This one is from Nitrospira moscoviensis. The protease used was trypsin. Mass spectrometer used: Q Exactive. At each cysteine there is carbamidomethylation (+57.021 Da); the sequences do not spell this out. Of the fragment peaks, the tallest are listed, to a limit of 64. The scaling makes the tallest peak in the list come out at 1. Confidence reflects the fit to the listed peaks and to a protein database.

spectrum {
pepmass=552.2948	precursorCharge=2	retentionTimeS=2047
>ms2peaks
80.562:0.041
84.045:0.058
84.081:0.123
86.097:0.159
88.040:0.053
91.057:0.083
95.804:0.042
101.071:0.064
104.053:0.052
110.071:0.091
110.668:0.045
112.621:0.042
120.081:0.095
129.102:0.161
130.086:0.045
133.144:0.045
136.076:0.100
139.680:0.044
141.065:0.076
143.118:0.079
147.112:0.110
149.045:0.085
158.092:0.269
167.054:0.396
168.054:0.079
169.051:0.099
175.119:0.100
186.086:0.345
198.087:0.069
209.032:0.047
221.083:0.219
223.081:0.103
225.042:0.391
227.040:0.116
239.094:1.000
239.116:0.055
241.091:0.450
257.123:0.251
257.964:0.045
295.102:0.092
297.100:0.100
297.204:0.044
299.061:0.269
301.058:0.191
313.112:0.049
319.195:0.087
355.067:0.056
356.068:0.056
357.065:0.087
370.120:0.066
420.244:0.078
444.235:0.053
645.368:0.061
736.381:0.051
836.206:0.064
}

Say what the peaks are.
186.086 b2+, 158.092 a2+, 257.123 b3+, 129.102 y1-H2O+, 84.081 imm K-NH3, 147.112 y1+, 319.195 y3+, 420.244 y4+, 130.086 y1-NH3+

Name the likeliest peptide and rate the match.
{"NAAVAAWTTAK": "99%"}

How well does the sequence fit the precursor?
By calculation the m/z is 552.2958, which means an error of -1.9 ppm.

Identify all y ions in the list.
y1, y3 and y4.